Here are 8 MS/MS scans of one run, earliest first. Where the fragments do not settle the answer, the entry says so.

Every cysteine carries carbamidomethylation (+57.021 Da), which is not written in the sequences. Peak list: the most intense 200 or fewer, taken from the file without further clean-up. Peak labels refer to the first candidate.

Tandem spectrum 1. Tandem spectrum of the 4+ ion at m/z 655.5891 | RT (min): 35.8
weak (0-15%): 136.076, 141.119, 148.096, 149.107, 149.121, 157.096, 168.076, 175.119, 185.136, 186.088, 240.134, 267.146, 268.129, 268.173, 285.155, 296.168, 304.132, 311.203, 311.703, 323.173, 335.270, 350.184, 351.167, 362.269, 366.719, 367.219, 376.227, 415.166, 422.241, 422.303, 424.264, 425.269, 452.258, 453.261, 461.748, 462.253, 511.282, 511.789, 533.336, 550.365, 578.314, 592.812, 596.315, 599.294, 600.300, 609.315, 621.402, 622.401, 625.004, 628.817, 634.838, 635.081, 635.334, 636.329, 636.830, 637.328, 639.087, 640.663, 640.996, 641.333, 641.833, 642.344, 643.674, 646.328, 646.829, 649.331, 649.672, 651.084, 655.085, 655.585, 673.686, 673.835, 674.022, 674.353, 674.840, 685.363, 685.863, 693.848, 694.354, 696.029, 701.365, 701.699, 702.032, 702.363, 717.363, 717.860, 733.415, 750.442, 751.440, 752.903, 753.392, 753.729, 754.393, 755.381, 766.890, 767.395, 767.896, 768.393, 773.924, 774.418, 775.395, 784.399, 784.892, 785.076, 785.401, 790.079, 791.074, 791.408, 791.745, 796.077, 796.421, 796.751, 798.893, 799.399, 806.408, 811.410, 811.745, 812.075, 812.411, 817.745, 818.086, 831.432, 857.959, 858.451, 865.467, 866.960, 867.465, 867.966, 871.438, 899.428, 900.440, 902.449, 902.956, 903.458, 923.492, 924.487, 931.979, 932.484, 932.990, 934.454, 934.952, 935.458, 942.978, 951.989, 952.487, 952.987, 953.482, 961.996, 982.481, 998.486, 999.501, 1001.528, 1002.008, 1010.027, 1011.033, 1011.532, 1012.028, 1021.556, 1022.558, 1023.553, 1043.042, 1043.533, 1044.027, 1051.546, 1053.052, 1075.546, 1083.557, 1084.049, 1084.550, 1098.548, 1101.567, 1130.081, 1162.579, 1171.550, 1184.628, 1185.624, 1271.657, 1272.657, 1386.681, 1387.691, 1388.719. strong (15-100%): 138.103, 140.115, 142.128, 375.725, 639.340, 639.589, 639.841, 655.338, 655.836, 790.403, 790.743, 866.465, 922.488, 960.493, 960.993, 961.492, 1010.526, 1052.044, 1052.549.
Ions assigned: y1 +R at 175.119, y2 +K(+32.06) at 335.270, y3 +S at 422.303, y4 +Q at 550.365, y5 +A at 621.402, y5++ at 311.203, y6 +E at 750.442, y6++ at 375.725, y7 +D at 865.467, y8 +G at 922.488, y8++ at 461.748, y9 +V at 1021.556, y9++ at 511.282, y10 +Y at 1184.628, y10++ at 592.812, y11 +S at 1271.657, y11++ at 636.329, y12 +D at 1386.681, y12++ at 693.848, y13++ +K(+32.06) at 773.924, y15++ +GQ at 866.465, y16++ +M at 931.979, y17++ +G at 960.493, y17+++ at 640.663, y18++ +V at 1010.027, y18+++ at 673.686, y19++ +M(+15.99) at 1083.557, y4-NH3 at 533.336, y6-NH3 at 733.415, y6-H2O++ at 366.719, y17-NH3++ at 951.989, y19-CH4SO++ at 1051.546, a1 at 142.128, prec-CH4SO++++ at 639.589, prec-H2O++++ at 651.084, int(QGV) at 285.155, int(GVM(+15.99)) at 304.132, imm. Y at 136.076, y5++ isotope at 311.703, y6-H2O++ isotope at 367.219, y6++ isotope at 376.227, y8++ isotope at 462.253, y5 isotope at 622.401, y11++ isotope at 636.830, y11++ 2nd isotope at 637.328, prec-CH4SO++++ isotope at 639.841, y17+++ isotope at 640.996, y17+++ 2nd isotope at 641.333, y18+++ isotope at 674.022, y18+++ 2nd isotope at 674.353, y12++ isotope at 694.354, y6 isotope at 751.440, y15++ isotope at 866.960, y15++ 2nd isotope at 867.465, y15++ 3rd isotope at 867.966, y8 isotope at 923.492, y8 2nd isotope at 924.487, y16++ isotope at 932.484, y16++ 2nd isotope at 932.990, y17-NH3++ isotope at 952.487, y17-NH3++ 2nd isotope at 952.987, y17-NH3++ 3rd isotope at 953.482, y17++ isotope at 960.993, y17++ 2nd isotope at 961.492, y17++ 3rd isotope at 961.996, y9 isotope at 1022.558, y9 2nd isotope at 1023.553, y19-CH4SO++ isotope at 1052.044, y19-CH4SO++ 2nd isotope at 1052.549, y19-CH4SO++ 3rd isotope at 1053.052, y19++ isotope at 1084.049, y19++ 2nd isotope at 1084.550, y10 isotope at 1185.624, y11 isotope at 1272.657, y12 isotope at 1387.691
Possible sequences:
1) (+32.06)-HQGVM(+15.99)VGMGQK(+32.06)DSYVGDEAQSK(+32.06)R (90%)
Precursor mass error: -2.3 ppm
Neutral mass: 2618.327 Da

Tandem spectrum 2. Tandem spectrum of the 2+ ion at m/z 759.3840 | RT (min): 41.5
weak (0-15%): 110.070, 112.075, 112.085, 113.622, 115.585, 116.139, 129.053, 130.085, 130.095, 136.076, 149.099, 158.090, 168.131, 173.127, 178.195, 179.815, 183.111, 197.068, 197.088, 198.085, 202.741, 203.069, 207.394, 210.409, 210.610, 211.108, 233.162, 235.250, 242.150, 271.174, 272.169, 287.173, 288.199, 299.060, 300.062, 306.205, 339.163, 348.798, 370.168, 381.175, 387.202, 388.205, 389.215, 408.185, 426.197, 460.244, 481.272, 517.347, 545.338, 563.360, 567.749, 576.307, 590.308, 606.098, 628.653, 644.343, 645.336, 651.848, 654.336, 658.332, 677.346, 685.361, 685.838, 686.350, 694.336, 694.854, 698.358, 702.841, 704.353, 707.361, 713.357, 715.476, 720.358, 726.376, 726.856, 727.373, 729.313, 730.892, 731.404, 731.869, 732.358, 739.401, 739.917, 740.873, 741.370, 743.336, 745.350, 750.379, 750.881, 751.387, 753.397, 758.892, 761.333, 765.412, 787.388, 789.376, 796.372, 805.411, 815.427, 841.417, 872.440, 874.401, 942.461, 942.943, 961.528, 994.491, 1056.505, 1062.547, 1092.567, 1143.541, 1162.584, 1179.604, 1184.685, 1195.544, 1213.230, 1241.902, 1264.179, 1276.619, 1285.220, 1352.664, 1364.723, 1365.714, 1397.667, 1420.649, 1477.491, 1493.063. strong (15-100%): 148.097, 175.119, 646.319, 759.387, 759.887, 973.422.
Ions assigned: y1 +R at 175.119, y3 +PD at 387.202, y6 +GTT at 646.319, y7 +D at 761.333, y7++ at 381.175, y9 +PD at 973.422, y11 +FK(+28.03) at 1276.619, y12++ +Q at 702.841, b2 +IQ at 242.150, b3 +F at 389.215, b4 +K(+28.03) at 545.338, b7 +PDD at 872.440, y1-NH3 at 158.090, y3-NH3 at 370.168, y7-H2O at 743.336, y12-NH3++ at 694.336, b6-H2O at 739.401, a4 at 517.347, prec-H2O++ at 750.379, prec++ at 759.387, prec-H2O++ isotope at 750.881, prec-H2O++ 2nd isotope at 751.387, prec++ isotope at 759.887
Possible sequences:
1) IQFK(+28.03)PDDGTTPDR (90%)
Precursor mass error: +0.8 ppm
Protein: Far upstream element-binding protein 1 (Fubp1, Q91WJ8)
Neutral mass: 1516.753 Da

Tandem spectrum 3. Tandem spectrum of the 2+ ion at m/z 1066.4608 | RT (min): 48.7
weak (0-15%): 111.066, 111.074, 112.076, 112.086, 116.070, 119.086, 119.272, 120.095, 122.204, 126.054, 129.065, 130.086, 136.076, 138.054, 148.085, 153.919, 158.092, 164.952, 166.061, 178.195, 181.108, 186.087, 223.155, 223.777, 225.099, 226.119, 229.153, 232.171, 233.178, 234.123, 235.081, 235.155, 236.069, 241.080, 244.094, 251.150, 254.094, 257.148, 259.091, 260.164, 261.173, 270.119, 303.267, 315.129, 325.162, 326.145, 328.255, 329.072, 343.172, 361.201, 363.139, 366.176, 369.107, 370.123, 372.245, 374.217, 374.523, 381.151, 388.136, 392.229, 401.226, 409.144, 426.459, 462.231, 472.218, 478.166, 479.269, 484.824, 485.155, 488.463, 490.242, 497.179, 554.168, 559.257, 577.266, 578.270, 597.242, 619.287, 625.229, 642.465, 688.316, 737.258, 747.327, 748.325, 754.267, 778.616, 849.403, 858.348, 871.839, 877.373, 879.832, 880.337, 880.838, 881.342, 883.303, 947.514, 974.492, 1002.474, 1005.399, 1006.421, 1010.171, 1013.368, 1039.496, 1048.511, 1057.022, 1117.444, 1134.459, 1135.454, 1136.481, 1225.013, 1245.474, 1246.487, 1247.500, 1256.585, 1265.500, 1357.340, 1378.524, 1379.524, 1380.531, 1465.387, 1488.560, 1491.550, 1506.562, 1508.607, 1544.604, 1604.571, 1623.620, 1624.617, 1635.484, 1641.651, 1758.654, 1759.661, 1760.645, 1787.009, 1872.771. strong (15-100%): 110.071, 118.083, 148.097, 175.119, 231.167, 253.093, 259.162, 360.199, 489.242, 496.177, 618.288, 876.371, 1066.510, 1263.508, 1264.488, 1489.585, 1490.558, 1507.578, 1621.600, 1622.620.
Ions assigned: y1 +R at 175.119, y3 +GQ at 360.199, y4 +E at 489.242, y5 +E at 618.288, y6 +E at 747.327, y7 +E at 876.371, y8 +E at 1005.399, y9 +E at 1134.459, y10 +E at 1263.508, y11 +D at 1378.524, y12 +Q at 1506.562, y13 +D at 1621.600, y14 +H at 1758.654, y14++ at 879.832, b2 +(+32.06)-DL at 261.173, y1-NH3 at 158.092, y3-NH3 at 343.172, y4-NH3 at 472.218, y7-H2O at 858.348, y9-NH3 at 1117.444, y10-H2O at 1245.474, y10-NH3 at 1246.487, y12-H2O at 1488.560, y12-NH3 at 1489.585, y13-NH3 at 1604.571, a1 at 120.095, a2 at 233.178, int(GQ) at 186.087, int(IH-CO) at 223.155, int(HD-CO) at 225.099, int(EE-H2O) at 241.080, int(DQ) at 244.094, int(IH) at 251.150, int(HD) at 253.093, int(EE) at 259.091, int(EGQ) at 315.129, int(IHD) at 366.176, int(EEE-H2O) at 370.123, int(HDQ) at 381.151, int(EEE) at 388.136, int(HDQD) at 496.177, imm. H at 110.071, imm. R-NH3 at 112.086, imm. H isotope at 111.074, int(HD) isotope at 254.094, y3 isotope at 361.201, y4 isotope at 490.242, int(HDQD) isotope at 497.179, y5 isotope at 619.287, y6 isotope at 748.325, y7 isotope at 877.373, y14++ isotope at 880.337, y14++ 2nd isotope at 880.838, y14++ 3rd isotope at 881.342, y9 isotope at 1135.454, y10-NH3 isotope at 1247.500, y11 isotope at 1379.524, y11 2nd isotope at 1380.531, y12 isotope at 1507.578
Possible sequences:
1) (+32.06)-DLIHDQDEEEEEEEGQR (90%)
Precursor mass error: -2.7 ppm
Protein: NSFL1 cofactor p47 (Nsfl1c, Q9CZ44)
Neutral mass: 2130.907 Da

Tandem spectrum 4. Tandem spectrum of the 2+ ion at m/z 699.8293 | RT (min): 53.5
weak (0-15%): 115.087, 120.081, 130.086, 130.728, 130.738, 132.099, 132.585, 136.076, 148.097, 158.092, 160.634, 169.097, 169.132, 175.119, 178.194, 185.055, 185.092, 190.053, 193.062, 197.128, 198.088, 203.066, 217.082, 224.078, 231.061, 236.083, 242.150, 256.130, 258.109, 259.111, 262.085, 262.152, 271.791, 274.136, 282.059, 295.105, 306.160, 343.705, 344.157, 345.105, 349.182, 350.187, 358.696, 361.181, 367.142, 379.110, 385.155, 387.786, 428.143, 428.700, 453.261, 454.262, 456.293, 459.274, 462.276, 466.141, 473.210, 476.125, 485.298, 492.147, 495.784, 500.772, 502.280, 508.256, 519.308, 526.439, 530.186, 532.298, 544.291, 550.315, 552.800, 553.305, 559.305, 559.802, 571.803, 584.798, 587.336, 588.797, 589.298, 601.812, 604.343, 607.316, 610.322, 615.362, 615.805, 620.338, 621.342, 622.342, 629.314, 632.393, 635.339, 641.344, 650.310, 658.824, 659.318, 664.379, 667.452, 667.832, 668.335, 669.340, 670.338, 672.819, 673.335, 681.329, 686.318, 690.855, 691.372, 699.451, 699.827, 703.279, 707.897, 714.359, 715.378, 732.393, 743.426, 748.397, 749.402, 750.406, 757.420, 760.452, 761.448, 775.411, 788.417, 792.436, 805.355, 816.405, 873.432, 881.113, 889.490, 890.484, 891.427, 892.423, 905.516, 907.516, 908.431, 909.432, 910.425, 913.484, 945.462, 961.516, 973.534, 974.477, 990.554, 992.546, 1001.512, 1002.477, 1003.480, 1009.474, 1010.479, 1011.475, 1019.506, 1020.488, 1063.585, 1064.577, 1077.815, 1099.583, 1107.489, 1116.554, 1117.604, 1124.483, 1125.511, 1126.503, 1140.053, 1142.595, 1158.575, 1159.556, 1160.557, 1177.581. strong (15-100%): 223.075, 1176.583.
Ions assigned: y1 +R at 175.119, y2 +M at 306.160, y4 +GK(+28.03) at 519.308, y5 +I at 632.393, y6 +Q at 760.452, y7 +F at 907.516, y9++ +NM(+15.99) at 584.798, b2 +DD at 231.061, b3 +N at 345.105, b4 +M(+15.99) at 492.147, y1-NH3 at 158.092, y4-NH3 at 502.280, y5-NH3 at 615.362, y6-NH3 at 743.426, y7-NH3 at 890.484, y8-CH4SO at 990.554, y9-CH4SO++ at 552.800, b4-CH4SO at 428.143, a2 at 203.066, prec-CH4SO++ at 667.832, prec++ at 699.827, imm. F at 120.081, y9-CH4SO++ isotope at 553.305, prec-CH4SO++ isotope at 668.335
Possible sequences:
1) DDNM(+15.99)FQIGK(+28.03)MR (40%)
2) something else (60%)
Neutral mass: 1397.644 Da

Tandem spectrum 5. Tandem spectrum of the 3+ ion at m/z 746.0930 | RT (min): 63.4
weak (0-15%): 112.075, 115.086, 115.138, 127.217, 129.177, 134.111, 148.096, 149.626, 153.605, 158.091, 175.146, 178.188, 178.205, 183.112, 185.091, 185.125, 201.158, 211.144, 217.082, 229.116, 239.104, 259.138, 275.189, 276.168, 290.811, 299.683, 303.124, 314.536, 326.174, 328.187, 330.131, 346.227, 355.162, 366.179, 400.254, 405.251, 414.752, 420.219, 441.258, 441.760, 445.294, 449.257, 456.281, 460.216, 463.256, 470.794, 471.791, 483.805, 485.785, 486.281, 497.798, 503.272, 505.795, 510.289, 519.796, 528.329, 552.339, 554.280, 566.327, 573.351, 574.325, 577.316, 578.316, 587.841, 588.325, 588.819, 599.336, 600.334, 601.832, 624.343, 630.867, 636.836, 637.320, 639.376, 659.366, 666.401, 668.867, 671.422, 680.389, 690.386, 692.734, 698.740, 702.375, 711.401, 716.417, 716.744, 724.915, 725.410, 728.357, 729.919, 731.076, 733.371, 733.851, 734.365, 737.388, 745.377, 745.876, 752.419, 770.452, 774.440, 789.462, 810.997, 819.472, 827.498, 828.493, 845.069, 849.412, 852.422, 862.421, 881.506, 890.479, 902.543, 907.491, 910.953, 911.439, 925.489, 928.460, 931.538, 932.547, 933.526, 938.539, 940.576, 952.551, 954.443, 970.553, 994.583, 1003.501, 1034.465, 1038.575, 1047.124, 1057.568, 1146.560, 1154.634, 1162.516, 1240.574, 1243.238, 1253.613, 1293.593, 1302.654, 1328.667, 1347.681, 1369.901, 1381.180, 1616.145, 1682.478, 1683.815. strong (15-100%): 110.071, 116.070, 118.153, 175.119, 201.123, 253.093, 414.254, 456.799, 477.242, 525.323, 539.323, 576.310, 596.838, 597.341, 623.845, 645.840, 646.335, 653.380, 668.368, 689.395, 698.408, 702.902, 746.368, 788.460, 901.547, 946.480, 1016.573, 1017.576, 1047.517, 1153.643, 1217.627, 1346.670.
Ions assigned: y1 +R at 175.119, y2 +T at 276.168, y4 +GS at 420.219, y5 +G at 477.242, y6 +V at 576.310, y7 +L at 689.395, y8 +V at 788.460, y9 +I at 901.547, y10 +D at 1016.573, y11 +H at 1153.643, y15++ at 819.472, y17++ +LD at 933.526, y19+++ +AK(+28.03) at 698.408, b5 at 599.336, b8 +K(+28.03)SQ at 970.553, b8++ at 485.785, b11++ +IHD at 668.368, b12++ +I at 724.915, b13++ +V at 774.440, y1-NH3 at 158.091, y2-NH3 at 259.138, y5-NH3 at 460.216, y8-H2O at 770.452, b8-H2O at 952.551, b11-H2O++ at 659.366, a1 at 116.070, int(DIV) at 328.187, int(IHD) at 366.179, int(AK(+28.03)LD) at 456.281, imm. H at 110.071, y6 isotope at 577.316, b5 isotope at 600.334, b11++ isotope at 668.867, y19+++ isotope at 698.740, y8 isotope at 789.462, y9 isotope at 902.543, y10 isotope at 1017.576
Possible sequences:
1) (+28.03)-DAK(+28.03)LDK(+28.03)SQIHDIVLVGGSTR (90%)
Precursor mass error: -0.7 ppm
Protein: Heat shock cognate 71 kDa protein (Hspa8, P63017)
Neutral mass: 2235.257 Da

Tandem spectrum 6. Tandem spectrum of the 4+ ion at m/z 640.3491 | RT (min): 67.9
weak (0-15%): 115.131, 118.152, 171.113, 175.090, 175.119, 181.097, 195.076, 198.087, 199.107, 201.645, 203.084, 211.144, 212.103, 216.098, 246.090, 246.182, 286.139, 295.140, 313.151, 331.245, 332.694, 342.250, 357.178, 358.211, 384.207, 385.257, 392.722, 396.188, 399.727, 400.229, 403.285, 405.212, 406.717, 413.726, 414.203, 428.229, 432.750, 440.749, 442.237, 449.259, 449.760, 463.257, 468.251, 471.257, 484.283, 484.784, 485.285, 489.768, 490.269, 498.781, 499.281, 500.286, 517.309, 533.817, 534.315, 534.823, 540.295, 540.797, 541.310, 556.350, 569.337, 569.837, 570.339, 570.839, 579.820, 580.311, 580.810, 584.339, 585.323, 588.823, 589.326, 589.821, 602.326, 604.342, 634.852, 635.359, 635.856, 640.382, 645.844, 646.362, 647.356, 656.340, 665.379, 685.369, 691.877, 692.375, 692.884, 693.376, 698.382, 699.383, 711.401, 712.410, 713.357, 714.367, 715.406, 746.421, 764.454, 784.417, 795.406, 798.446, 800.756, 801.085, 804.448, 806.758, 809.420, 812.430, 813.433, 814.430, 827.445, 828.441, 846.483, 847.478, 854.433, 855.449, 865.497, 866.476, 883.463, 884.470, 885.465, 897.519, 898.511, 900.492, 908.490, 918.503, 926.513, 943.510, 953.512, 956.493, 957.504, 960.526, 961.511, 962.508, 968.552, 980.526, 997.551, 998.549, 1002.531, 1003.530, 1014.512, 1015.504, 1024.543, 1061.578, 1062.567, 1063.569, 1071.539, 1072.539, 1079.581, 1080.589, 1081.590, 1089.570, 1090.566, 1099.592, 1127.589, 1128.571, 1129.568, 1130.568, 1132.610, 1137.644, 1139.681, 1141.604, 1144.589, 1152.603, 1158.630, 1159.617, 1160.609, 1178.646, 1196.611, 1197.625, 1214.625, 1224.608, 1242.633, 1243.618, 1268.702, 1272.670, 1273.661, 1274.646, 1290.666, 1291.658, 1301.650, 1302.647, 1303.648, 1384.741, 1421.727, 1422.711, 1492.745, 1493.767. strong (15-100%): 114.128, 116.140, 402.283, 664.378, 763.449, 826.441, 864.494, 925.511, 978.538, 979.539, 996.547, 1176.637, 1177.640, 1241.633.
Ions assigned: y1 +R at 175.119, y2 +K(+28.03) at 331.245, y3 +A at 402.283, y3++ at 201.645, y4 +D at 517.309, y5 +F at 664.378, y5++ at 332.694, y6 +V at 763.449, y7 +T at 864.494, y7++ at 432.750, y8 +N at 978.538, y8++ at 489.768, y9 +T at 1079.581, y9++ at 540.295, y10 +P at 1176.637, y10++ at 588.823, y11++ +N at 645.844, y12 +M at 1421.727, y13 +A at 1492.745, y21++ at 1152.603, b9++ at 484.283, b10++ +V at 533.817, b12 +AM at 1268.702, b12++ at 634.852, b13++ +N at 691.877, y3-NH3 at 385.257, y4-NH3 at 500.286, y5-H2O at 646.362, y5-NH3 at 647.356, y6-NH3 at 746.421, y7-H2O at 846.483, y8-H2O at 960.526, y8-NH3 at 961.511, y9-H2O at 1061.578, y9-NH3 at 1062.567, y10-H2O at 1158.630, y10-NH3 at 1159.617, y10-H2O++ at 579.820, y10-NH3++ at 580.311, y11-H2O at 1272.670, y11-NH3 at 1273.661, a1 at 114.128, int(IG) at 171.113, int(AM-CO) at 175.090, int(PT-H2O) at 181.097, int(TN-H2O) at 198.087, int(PT) at 199.107, int(AM) at 203.084, int(NP) at 212.103, int(TN) at 216.098, int(MN) at 246.090, int(IGD) at 286.139, int(NPT-H2O) at 295.140, int(NPT) at 313.151, int(IGDA) at 357.178, int(FDAK(+28.03)) at 490.269, a1 isotope at 115.131, y3 isotope at 403.285, b9++ isotope at 484.784, b9++ 2nd isotope at 485.285, b10++ isotope at 534.315, y9++ isotope at 540.797, y10-NH3++ isotope at 580.810, y10++ isotope at 589.326, b12++ isotope at 635.359, b12++ 2nd isotope at 635.856, y5 isotope at 665.379, b13++ isotope at 692.375, y6 isotope at 764.454, y7 isotope at 865.497, y8-NH3 isotope at 962.508, y8 isotope at 979.539, y9-NH3 isotope at 1063.569, y9 isotope at 1080.589, y9 2nd isotope at 1081.590, y10 isotope at 1177.640, y10 2nd isotope at 1178.646
Possible sequences:
1) (+28.03)-LIGDAAK(+28.03)NQVAMNPTNTVFDAK(+28.03)R (90%)
Precursor mass error: -0.5 ppm
Protein: Heat shock cognate 71 kDa protein (Hspa8, P63017)
Neutral mass: 2557.367 Da

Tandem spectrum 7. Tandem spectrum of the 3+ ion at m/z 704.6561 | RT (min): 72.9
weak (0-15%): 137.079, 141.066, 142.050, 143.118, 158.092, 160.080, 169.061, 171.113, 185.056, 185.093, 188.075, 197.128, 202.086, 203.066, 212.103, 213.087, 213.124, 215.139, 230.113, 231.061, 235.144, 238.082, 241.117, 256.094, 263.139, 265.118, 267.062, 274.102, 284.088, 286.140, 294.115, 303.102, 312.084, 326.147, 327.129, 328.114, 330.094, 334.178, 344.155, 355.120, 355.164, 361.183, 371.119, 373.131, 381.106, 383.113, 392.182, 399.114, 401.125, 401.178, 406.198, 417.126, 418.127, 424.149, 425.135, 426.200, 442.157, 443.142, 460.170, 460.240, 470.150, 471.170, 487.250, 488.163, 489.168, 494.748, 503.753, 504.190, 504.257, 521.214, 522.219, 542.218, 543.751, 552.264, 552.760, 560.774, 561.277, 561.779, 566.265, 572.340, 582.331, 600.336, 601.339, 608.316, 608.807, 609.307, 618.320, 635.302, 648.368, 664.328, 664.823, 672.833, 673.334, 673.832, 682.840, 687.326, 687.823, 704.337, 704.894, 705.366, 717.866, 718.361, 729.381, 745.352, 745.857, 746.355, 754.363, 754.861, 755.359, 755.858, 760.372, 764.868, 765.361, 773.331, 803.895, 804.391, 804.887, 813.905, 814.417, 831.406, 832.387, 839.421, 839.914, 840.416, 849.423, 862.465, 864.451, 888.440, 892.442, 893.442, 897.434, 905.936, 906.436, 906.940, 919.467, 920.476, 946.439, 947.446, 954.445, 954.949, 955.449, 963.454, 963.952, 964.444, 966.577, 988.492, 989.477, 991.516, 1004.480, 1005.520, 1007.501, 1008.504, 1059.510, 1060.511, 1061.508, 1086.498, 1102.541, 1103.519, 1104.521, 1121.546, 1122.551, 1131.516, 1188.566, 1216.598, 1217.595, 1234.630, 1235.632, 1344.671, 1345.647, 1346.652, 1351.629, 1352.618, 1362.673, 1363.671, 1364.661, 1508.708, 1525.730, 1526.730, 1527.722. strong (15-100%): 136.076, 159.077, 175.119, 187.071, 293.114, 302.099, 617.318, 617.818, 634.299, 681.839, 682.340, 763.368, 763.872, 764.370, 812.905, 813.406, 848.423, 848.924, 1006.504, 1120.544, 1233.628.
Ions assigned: y1 +R at 175.119, y3 +GE at 361.183, y4 +C at 521.214, y5 +L at 634.299, y7 +K(+28.03)E at 919.467, y7++ at 460.240, y8 +S at 1006.504, y8++ at 503.753, y9 +N at 1120.544, y9++ at 560.774, y10 +L at 1233.628, y10++ at 617.318, y11 +E at 1362.673, y11++ at 681.839, y12 +Y at 1525.730, y12++ at 763.368, y13++ +V at 812.905, y14++ +A at 848.423, y15++ +D at 905.936, y16++ +D at 963.454, b2 +DA at 187.071, b3 +D at 302.099, b4 +D at 417.126, b5 +A at 488.163, y1-NH3 at 158.092, y3-NH3 at 344.155, y4-NH3 at 504.190, y8-H2O at 988.492, y8-NH3 at 989.477, y8-H2O++ at 494.748, y9-H2O at 1102.541, y9-NH3 at 1103.519, y9-NH3++ at 552.264, y10-NH3 at 1216.598, y10-H2O++ at 608.316, y10-NH3++ at 608.807, y11-H2O at 1344.671, y11-NH3 at 1345.647, y11-H2O++ at 672.833, y12-NH3 at 1508.708, y12-H2O++ at 754.363, y12-NH3++ at 754.861, y13-H2O++ at 803.895, y13-NH3++ at 804.391, y14-H2O++ at 839.421, y14-NH3++ at 839.914, y16-H2O++ at 954.445, b2-H2O at 169.061, b3-H2O at 284.088, b4-H2O at 399.114, b5-H2O at 470.150, a2 at 159.077, a3 at 274.102, a5 at 460.170, int(AV-CO) at 143.118, int(AV) at 171.113, int(DD-CO) at 203.066, int(DD) at 231.061, int(VY-CO) at 235.144, int(VY) at 263.139, int(YE-CO) at 265.118, int(DAV) at 286.140, int(YE) at 293.114, int(AVY) at 334.178, int(VYE) at 392.182, int(YEL) at 406.198, int(NSK(+28.03)E) at 487.250, imm. Y at 136.076, imm. Y isotope at 137.079, a2 isotope at 160.080, b2 isotope at 188.075, int(YE) isotope at 294.115, b3 isotope at 303.102, b4 isotope at 418.127, b5 isotope at 489.168, y8++ isotope at 504.257, y4 isotope at 522.219, y9-NH3++ isotope at 552.760, y9++ isotope at 561.277, y9++ 2nd isotope at 561.779, y10-NH3++ isotope at 609.307, y10++ isotope at 617.818, y10++ 2nd isotope at 618.320, y5 isotope at 635.302, y11-H2O++ isotope at 673.334, y11-H2O++ 2nd isotope at 673.832, y11++ isotope at 682.340, y11++ 2nd isotope at 682.840, y12-NH3++ isotope at 755.359, y12-NH3++ 2nd isotope at 755.858, y12++ isotope at 763.872, y12++ 2nd isotope at 764.370, y12++ 3rd isotope at 764.868, y13-NH3++ isotope at 804.887, y13++ isotope at 813.406, y13++ 2nd isotope at 813.905, y14-NH3++ isotope at 840.416, y14++ isotope at 848.924, y14++ 2nd isotope at 849.423, y15++ isotope at 906.436, y15++ 2nd isotope at 906.940, y7 isotope at 920.476, y16-H2O++ isotope at 954.949, y16-H2O++ 2nd isotope at 955.449, y16++ isotope at 963.952, y8 isotope at 1007.501, y8 2nd isotope at 1008.504, y9-NH3 isotope at 1104.521, y9 isotope at 1121.546, y9 2nd isotope at 1122.551, y10-NH3 isotope at 1217.595, y10 isotope at 1234.630, y10 2nd isotope at 1235.632, y11-NH3 isotope at 1346.652, y11 isotope at 1363.671, y12 isotope at 1526.730, y12 2nd isotope at 1527.722
Possible sequences:
1) DADDAVYELNSK(+28.03)ELCGER (85%)
2) something else (15%)
Precursor mass error: -0.6 ppm
Protein: Serine/arginine-rich splicing factor 6 (Srsf6, Q3TWW8)
Neutral mass: 2110.946 Da

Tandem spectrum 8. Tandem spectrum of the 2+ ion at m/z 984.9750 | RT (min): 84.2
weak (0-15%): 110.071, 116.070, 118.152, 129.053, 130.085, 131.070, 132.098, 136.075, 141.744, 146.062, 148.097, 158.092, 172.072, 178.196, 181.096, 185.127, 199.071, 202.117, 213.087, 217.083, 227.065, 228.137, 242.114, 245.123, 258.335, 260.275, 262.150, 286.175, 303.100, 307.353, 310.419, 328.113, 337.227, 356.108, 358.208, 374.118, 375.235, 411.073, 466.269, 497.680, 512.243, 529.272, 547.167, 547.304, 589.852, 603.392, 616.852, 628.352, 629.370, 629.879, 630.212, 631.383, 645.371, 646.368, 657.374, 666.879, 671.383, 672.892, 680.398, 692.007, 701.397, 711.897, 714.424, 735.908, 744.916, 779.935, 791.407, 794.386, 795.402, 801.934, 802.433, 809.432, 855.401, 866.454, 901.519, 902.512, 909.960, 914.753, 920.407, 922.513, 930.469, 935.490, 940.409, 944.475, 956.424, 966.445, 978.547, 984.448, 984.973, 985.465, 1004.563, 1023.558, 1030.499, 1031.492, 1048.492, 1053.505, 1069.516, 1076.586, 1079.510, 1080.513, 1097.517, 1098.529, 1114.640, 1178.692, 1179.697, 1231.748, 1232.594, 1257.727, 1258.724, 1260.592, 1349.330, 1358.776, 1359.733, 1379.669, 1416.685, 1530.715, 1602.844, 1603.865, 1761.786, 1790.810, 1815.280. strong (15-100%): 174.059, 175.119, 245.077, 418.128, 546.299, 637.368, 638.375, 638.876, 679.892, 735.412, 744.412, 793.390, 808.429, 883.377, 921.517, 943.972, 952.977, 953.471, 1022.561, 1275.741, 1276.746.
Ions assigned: y1 +R at 175.119, y2 +S at 262.150, y3 +L at 375.235, y5 +GN at 546.299, y6 +V at 645.371, y7 +Y at 808.429, y8 +L at 921.517, y9 +T at 1022.561, y1-NH3 at 158.092, y2-NH3 at 245.123, y3-NH3 at 358.208, y5-NH3 at 529.272, y7-NH3 at 791.407, y9-H2O at 1004.563, b2-CH4SO at 213.087, b3-CH4SO at 328.113, imm. Y at 136.075, y5 isotope at 547.304, y7 isotope at 809.432, y8 isotope at 922.513, y9 isotope at 1023.558
Possible sequences:
1) M(+15.99)EDDGQPRTLYVGNLSR as its M+2 isotope (99%)
Protein: Nucleolysin TIAR (Tial1, P70318)
Neutral mass: 1967.935 Da (M+2 peak)

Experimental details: The sample was obtained from Mus musculus. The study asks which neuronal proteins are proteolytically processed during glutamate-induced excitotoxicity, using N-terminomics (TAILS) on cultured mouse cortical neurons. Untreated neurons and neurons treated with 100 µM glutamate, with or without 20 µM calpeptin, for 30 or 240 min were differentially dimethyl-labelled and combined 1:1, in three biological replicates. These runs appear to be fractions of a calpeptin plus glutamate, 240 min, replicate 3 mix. Conditions of this sample: strain: C57BL/6; material: primary cortical neurons (embryonic, 7 days in vitro); medium: neurobasal medium with B27; extract: N-terminal peptide enrichment (TAILS); fraction: fraction 1. Proteolysis was carried out with trypsin. The fragmentation method was HCD, and the measurements were made on LTQ Orbitrap.